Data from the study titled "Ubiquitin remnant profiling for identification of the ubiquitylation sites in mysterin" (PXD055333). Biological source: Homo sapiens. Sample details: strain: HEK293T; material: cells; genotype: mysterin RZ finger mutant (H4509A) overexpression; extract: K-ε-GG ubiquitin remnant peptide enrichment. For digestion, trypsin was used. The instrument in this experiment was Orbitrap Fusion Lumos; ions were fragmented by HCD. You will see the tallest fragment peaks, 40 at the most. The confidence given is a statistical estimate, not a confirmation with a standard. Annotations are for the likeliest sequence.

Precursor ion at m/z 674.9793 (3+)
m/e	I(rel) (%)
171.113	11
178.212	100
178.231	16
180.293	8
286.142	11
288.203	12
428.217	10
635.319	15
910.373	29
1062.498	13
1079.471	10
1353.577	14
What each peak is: y5 = 635.319 | y7 +C[Carbamidomethyl]D = 910.373 | y11 = 1353.577 | b2 +VA = 171.113 | b3 +D = 286.142 | b5 +AA = 428.217
Match: VADAAK[GG]NTEVC[Carbamidomethyl]DELMSR
Estimated confidence: 90%
Chemical formula: C80H135N25O32S2 | Monoisotopic mass: 2021.9146 Da | Mass error: +0.7 ppm | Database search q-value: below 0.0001 | Protein match: 5-aminolevulinate synthase, non-specific, mitochondrial (ALAS1, P13196) | Observed mass: 2021.916 Da